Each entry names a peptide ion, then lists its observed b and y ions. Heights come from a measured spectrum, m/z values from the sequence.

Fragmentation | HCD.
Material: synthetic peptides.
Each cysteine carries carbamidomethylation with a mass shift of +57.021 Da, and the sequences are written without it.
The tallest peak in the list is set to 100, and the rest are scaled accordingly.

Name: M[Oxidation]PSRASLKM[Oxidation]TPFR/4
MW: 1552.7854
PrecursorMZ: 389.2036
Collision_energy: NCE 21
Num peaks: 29
175.119 4 y(1)
210.124 11 y(3)^2
244.618 1 b(4)^2
245.095 1 b(2)
260.648 1 y(4)^2
280.136 1 b(5)^2
322.187 12 y(2)
323.652 1 b(6)^2
334.165 4 y(5)^2
345.509 1 b(9)^3
356.195 1 y(9)^3
379.191 4 b(10)^3
380.195 3 b(7)^2
398.213 2 y(6)^2
408.229 1 y(10)^3
411.542 1 b(11)^3
419.240 49 y(3)
437.240 17 y(11)^3
444.242 4 b(8)^2
454.755 2 y(7)^2
469.591 100 y(12)^3
498.271 2 y(8)^2
520.288 10 y(4)
533.789 2 y(9)^2
568.284 1 b(10)^2
646.298 1 b(6)
655.356 1 y(11)^2
667.323 3 y(5)
759.382 1 b(7)

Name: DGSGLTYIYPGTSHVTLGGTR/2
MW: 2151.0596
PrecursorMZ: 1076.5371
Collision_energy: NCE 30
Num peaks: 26
317.109 5 b(4)
333.188 2 y(3)
390.210 6 y(4)
430.193 4 b(5)
503.294 1 y(5)
531.241 6 b(6)
591.815 11 y(12)^2
604.341 7 y(6)
673.347 8 y(13)^2
694.304 12 b(7)
703.410 3 y(7)
729.889 1 y(14)^2
807.388 8 b(8)
811.420 2 y(15)^2
840.469 3 y(8)
861.944 3 y(16)^2
927.501 6 y(9)
970.452 4 b(9)
1028.548 3 y(10)
1067.504 4 b(10)
1085.570 6 y(11)
1182.623 100 y(12)
1345.686 61 y(13)
1458.770 19 y(14)
1621.833 11 y(15)
1722.881 6 y(16)

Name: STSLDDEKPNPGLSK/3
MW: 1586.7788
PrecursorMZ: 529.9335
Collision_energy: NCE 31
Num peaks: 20
147.113 10 y(1)
189.087 30 b(2)
234.145 12 y(2)
276.119 3 b(3)
347.229 2 y(3)
356.703 6 y(7)^2
404.250 1 y(4)
420.751 4 y(8)^2
485.272 12 y(9)^2
501.303 16 y(5)
542.785 15 y(10)^2
600.299 67 y(11)^2
656.841 25 y(12)^2
700.357 100 y(13)^2
712.399 36 y(7)
750.881 6 y(14)^2
840.494 6 y(8)
969.536 2 y(9)
1084.563 2 y(10)
1199.590 4 y(11)

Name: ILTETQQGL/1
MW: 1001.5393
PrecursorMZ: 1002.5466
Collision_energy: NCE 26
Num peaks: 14
189.123 6 y(2)
227.175 8 b(2)
317.182 34 y(3)
328.223 7 b(3)
445.241 46 y(4)
457.266 16 b(4)
546.288 46 y(5)
558.313 21 b(5)
675.331 15 y(6)
686.372 70 b(6)
776.378 37 y(7)
814.430 100 b(7)
871.452 38 b(8)
889.463 5 y(8)

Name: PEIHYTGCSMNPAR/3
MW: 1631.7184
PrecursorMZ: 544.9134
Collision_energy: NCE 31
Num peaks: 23
172.108 8 y(3)^2
175.119 33 y(1)
227.103 26 b(2)
320.658 20 b(5)^2
340.187 11 b(3)
343.209 94 y(3)
371.182 25 b(6)^2
399.693 19 b(7)^2
418.181 9 y(7)^2
457.252 100 y(4)
477.246 36 b(4)
479.708 25 b(8)^2
523.224 26 b(9)^2
588.292 44 y(5)
640.309 23 b(5)
675.324 88 y(6)
741.357 14 b(6)
798.378 18 b(7)
835.355 16 y(7)
892.376 33 y(8)
958.409 14 b(8)
993.424 18 y(9)
1045.441 22 b(9)

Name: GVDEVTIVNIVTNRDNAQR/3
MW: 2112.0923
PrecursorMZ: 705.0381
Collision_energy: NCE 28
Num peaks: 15
157.097 5 b(2)
175.119 6 y(1)
272.124 5 b(3)
401.167 9 b(4)
487.742 3 y(8)^2
488.258 3 y(4)
593.818 2 y(10)^2
650.839 14 y(11)^2
700.374 33 y(12)^2
756.916 26 y(13)^2
807.440 100 y(14)^2
856.974 38 y(15)^2
921.495 27 y(16)^2
969.998 3 b(18)^2
979.008 39 y(17)^2

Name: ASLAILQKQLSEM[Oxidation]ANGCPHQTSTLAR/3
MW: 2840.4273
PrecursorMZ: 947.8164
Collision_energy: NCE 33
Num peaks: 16
159.076 18 b(2)
175.119 34 y(1)
272.160 52 b(3)
343.198 100 b(4)
456.282 41 b(5)
460.288 17 y(4)
505.773 35 y(9)^2
547.320 17 y(5)
614.299 26 y(11)^2
648.367 32 y(6)
776.426 62 y(7)
913.485 18 y(8)
1010.538 94 y(9)
1170.568 21 y(10)
1227.590 46 y(11)
1341.633 16 y(12)

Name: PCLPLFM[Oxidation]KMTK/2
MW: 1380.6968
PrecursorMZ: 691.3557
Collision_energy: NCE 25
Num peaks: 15
147.113 20 y(1)
248.160 10 y(2)
258.091 88 b(2)
371.175 85 b(3)
379.201 8 y(3)
506.272 10 y(8)^2
562.814 7 y(9)^2
618.303 5 b(10)^2
642.829 11 y(10)^2
654.331 5 y(5)
801.400 15 y(6)
1011.537 100 y(8)
1124.621 34 y(9)
1134.551 7 b(9)
1284.651 5 y(10)

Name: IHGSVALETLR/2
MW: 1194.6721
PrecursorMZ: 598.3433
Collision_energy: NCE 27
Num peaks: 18
175.119 3 y(1)
251.150 51 b(2)
288.203 1 y(2)
308.172 7 b(3)
389.251 2 y(3)
395.204 4 b(4)
494.272 4 b(5)
518.293 2 y(4)
541.801 81 y(10)^2
565.309 3 b(6)
631.377 4 y(5)
678.393 1 b(7)
702.414 13 y(6)
801.483 6 y(7)
807.436 1 b(8)
888.515 10 y(8)
945.536 100 y(9)
1082.595 1 y(10)

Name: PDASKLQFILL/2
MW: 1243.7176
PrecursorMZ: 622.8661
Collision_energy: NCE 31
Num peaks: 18
132.102 17 y(1)
213.087 46 b(2)
245.186 92 y(2)
284.124 22 b(3)
370.701 7 b(7)^2
371.156 15 b(4)
444.235 59 b(8)^2
499.251 21 b(5)
500.777 54 b(9)^2
557.319 7 b(10)^2
612.335 25 b(6)
740.394 30 b(7)
887.462 82 b(8)
961.608 7 y(8)
1000.546 100 b(9)
1032.645 7 y(9)
1113.630 9 b(10)
1147.672 9 y(10)

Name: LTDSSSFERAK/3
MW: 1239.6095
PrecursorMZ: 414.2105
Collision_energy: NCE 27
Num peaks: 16
147.113 4 y(1)
215.139 11 b(2)
218.150 2 y(2)
325.685 2 y(5)^2
369.201 5 y(6)^2
374.251 5 y(3)
412.717 13 y(7)^2
456.233 35 y(8)^2
503.294 10 y(4)
513.746 71 y(9)^2
564.270 100 y(10)^2
650.362 15 y(5)
737.394 20 y(6)
824.426 17 y(7)
911.458 15 y(8)
1026.485 2 y(9)

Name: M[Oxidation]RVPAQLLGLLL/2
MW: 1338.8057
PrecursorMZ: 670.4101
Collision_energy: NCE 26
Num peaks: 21
132.102 1 y(1)
245.186 19 y(2)
304.144 1 b(2)
350.184 4 b(6)^2
358.270 1 y(3)
403.212 4 b(3)
406.726 16 b(7)^2
415.292 2 y(4)
463.268 16 b(8)^2
491.779 100 b(9)^2
528.376 2 y(5)
548.321 35 b(10)^2
571.302 2 b(5)
604.863 7 b(11)^2
699.361 9 b(6)
812.445 14 b(7)
925.529 13 b(8)
937.608 2 y(9)
982.550 46 b(9)
1095.634 39 b(10)
1208.718 2 b(11)

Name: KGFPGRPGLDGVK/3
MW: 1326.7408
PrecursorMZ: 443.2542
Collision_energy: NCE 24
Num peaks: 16
147.113 23 y(1)
186.124 3 b(2)
246.181 3 y(2)
303.203 12 y(3)
322.187 6 b(6)^2
333.192 4 b(3)
421.248 9 y(8)^2
430.245 2 b(4)
487.266 10 b(5)
498.285 40 y(10)^2
513.280 16 b(10)^2
541.791 10 b(11)^2
571.819 14 y(11)^2
591.325 16 b(12)^2
600.330 100 y(12)^2
685.388 5 y(7)